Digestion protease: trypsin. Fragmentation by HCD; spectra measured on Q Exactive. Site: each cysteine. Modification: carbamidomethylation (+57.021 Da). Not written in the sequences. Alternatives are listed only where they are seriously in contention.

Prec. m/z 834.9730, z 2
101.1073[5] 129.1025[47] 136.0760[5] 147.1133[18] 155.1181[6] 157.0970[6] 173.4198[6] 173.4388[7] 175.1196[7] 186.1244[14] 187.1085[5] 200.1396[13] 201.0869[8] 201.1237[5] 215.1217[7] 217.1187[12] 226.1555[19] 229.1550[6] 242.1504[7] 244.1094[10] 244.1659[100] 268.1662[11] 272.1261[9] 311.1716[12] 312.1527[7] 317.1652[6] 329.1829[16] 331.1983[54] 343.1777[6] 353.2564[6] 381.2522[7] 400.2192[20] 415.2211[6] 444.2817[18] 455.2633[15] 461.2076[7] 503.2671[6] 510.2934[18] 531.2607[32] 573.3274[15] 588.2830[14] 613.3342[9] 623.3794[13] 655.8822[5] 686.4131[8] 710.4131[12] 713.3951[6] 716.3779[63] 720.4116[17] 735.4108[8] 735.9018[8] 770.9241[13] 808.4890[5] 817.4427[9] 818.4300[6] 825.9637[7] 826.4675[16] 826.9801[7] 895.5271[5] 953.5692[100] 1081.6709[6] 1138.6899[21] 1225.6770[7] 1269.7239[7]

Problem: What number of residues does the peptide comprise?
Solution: 16 residues.

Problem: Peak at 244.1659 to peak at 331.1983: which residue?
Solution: Spacing 87.0324 -> serine (S), residue mass 87.0320.

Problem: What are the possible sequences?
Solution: KAEAMGKPGLIEISPK
Conf.: confident

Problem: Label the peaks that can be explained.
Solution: 101.1073 [a1], 129.1025 [y1-H2O], 147.1133 [y1], 186.1244 [internal-GK], 200.1396 [b2], 201.0869 [internal-AE], 201.1237 [internal-IS], 226.1555 [y2-H2O], 244.1659 [y2], 268.1662 [internal-PGL], 272.1261 [internal-AEA], 311.1716 [b3-H2O], 312.1527 [b3-NH3], 317.1652 [internal-MGK], 329.1829 [b3], 331.1983 [y3], 381.2522 [internal-PGLI], 400.2192 [b4], 444.2817 [y4], 503.2671 [a5], 510.2934 [internal-PGLIE], 531.2607 [b5], 573.3274 [y5], 588.2830 [b6], 613.3342 [b12^2], 623.3794 [internal-PGLIEI], 686.4131 [y6], 713.3951 [b14^2], 716.3779 [b7], 735.4108 [y14^2], 770.9241 [y15^2], 825.9637 [precursor-H2O^2], 826.4675 [precursor-NH3^2], 953.5692 [y9], 1081.6709 [y10], 1138.6899 [y11], 1225.6770 [b12], 1269.7239 [y12]

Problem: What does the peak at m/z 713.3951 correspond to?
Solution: m/z 713.3951 is identified as b14^2, representing the first 14 residues (KAEAMGKPGLIEIS), charge 2+.

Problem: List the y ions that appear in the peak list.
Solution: y1, y2, y3, y4, y5, y6, y9, y10, y11, y12, y14 and y15.

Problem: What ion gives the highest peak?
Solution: What appears at m/z 953.5692 is y9, namely the last 9 residues (PGLIEISPK), charge 1+.

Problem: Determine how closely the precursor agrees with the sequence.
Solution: The deviation from the calculated m/z of 834.9713 is +2.0 ppm.